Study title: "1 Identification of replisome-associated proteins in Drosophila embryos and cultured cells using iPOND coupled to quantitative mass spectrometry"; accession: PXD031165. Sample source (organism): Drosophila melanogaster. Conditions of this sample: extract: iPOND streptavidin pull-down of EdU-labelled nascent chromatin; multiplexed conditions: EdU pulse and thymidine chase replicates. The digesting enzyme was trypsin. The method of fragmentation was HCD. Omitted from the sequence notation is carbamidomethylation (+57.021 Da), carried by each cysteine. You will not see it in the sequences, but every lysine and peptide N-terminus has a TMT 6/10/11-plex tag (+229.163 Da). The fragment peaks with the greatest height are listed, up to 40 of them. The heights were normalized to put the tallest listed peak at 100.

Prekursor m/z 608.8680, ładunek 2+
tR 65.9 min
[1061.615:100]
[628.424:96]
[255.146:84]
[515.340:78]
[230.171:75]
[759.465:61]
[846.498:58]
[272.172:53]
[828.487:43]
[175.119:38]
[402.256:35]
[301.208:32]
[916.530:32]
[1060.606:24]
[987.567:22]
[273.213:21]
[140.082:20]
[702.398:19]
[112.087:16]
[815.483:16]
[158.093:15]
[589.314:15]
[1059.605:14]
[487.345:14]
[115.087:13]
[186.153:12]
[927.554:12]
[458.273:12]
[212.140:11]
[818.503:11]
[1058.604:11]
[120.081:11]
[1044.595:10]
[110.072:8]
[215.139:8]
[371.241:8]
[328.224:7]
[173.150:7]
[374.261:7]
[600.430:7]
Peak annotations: 175.12 -> y1, 272.17 -> y2, 371.24 -> y3, 458.27 -> y4, 589.31 -> y5, 702.40 -> y6, 815.48 -> y7, 916.53 -> y8, 301.21 -> b1, 402.26 -> b2, 515.34 -> b3, 628.42 -> b4, 759.47 -> b5, 846.50 -> b6, 158.09 -> y1-17, 255.15 -> y2-17, 828.49 -> b6-18, 927.55 -> b7-18, 273.21 -> a1, 374.26 -> a2, 487.35 -> a3, 600.43 -> a4, 818.50 -> a6, 215.14 -> int(TL), 328.22 -> int(TLI), 112.09 -> imm. R-17, 230.17 -> whole tag
Potential peptides:
1) ATLIMSVPR	99%
Chemical formula: C51[13C]4H98N13[15N]O14S; Calculated monoisotopic mass: 1215.7212 Da; Mass error: +0.2 ppm; Explained intensity: 77%; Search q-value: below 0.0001; Observed mass: 1215.721 Da; Residues the ladder does not order: none